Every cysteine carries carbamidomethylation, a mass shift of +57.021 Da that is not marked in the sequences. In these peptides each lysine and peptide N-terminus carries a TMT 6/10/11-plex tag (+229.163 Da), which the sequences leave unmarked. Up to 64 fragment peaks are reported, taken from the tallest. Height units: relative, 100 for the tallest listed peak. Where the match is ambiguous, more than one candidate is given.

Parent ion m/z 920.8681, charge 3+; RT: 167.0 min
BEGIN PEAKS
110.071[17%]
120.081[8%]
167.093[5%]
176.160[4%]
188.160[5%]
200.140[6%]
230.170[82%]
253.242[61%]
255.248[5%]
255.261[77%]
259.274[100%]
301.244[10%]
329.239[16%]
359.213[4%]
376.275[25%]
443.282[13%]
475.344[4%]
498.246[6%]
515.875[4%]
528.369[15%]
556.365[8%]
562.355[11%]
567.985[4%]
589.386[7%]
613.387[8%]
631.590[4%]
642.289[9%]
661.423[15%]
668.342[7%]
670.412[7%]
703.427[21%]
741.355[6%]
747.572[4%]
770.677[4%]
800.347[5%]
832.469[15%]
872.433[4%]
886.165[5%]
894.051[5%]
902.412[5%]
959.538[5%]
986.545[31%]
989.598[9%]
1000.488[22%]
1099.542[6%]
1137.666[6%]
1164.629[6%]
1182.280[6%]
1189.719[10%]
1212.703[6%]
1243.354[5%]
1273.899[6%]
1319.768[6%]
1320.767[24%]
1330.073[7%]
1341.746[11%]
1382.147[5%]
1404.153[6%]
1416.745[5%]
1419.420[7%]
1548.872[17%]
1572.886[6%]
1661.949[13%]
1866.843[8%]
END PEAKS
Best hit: VNIGGTTNLLEVMKENNVK
Match probability: 99%
Mods: only the fixed ones
Formula: C112[13C]12H213N28[15N]3O36S
Calculated mass: 2759.5824 Da
Cleavages seen: 16 of 18
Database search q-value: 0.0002
Protein match: UDP-glucose 4-epimerase (MGAL_10B002216, A0A8B6EYS4)
Species: Mytilus galloprovincialis
Fragment annotation: 230.17 -> whole tag; 301.24 -> a1+; 329.24 -> b1+; 376.28 -> y1+; 443.28 -> b2+; 475.34 -> y2+; 528.37 -> a3+; 556.37 -> b3+; 589.39 -> y3+; 613.39 -> b4+; 670.41 -> b5+; 703.43 -> y4+; 832.47 -> y5+; 986.55 -> b8+; 1189.72 -> y6+; 1212.70 -> b10+; 1320.77 -> y7+; 1341.75 -> b11+; 1548.87 -> y9+; 1661.95 -> y10+

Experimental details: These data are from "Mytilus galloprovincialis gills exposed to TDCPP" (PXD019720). The material is from Mytilus galloprovincialis. Sample conditions: run type: fraction series; material: gills; mixed conditions: control, solvent control (acetone) and TDCPP 10 µg/L at 7 and 28 days; extract: high pH reversed-phase peptide fraction; fraction: fraction 7. Proteolysis was carried out with trypsin. Mass spectrometer: LTQ Orbitrap Elite.